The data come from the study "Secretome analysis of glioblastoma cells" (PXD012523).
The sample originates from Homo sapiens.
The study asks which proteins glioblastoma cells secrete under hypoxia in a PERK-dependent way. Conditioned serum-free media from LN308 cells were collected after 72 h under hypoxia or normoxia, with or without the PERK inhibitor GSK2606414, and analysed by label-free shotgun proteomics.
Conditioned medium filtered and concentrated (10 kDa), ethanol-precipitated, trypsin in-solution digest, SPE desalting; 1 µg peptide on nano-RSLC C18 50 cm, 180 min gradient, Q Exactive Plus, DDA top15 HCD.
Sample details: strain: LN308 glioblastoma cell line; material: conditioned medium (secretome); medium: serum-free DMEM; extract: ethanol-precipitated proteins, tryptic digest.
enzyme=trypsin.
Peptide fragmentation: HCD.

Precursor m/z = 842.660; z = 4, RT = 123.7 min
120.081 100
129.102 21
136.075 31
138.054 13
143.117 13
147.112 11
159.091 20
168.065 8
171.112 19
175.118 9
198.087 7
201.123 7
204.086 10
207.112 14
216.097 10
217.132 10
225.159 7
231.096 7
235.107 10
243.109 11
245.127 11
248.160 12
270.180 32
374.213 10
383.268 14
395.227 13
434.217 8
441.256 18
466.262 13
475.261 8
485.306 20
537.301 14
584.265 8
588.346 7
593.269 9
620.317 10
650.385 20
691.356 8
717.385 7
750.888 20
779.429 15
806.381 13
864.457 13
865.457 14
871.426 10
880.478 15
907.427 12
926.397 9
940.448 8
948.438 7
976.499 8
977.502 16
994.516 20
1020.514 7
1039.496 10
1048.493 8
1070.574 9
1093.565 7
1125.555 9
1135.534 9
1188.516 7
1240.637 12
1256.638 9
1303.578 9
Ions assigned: 147.112 = y1 +K, 248.160 = y2 +T, 395.227 = y3 +F, 466.262 = y4 +A, 537.301 = y5 +A, 650.385 = y6 +L, 779.429 = y7 +E, 880.478 = y8 +T, 994.516 = y9 +N, 1125.555 = y10 +M, 926.397 = b8, 948.438 = b16++, 1048.493 = b18++ +LS, 129.102 = y1-H2O, 976.499 = y9-H2O, 1039.496 = b18-H2O++, 120.081 = imm. F, 136.075 = imm. Y
Candidate: [+57.0215]-YAGKDGYNYTLSKTEFLSFMNTELAAFTK [possible, 40%]; else YAGK[+57.0215]DGYNYTLSKTEFLSFMNTELAAFTK [unlikely, 25%]; else YAGKD[+57.0215]GYNYTLSKTEFLSFMNTELAAFTK [unlikely, 5%]; else another sequence or form [unlikely, 30%]
The peaks do not settle the modification site.
Observed mass: 3366.611 Da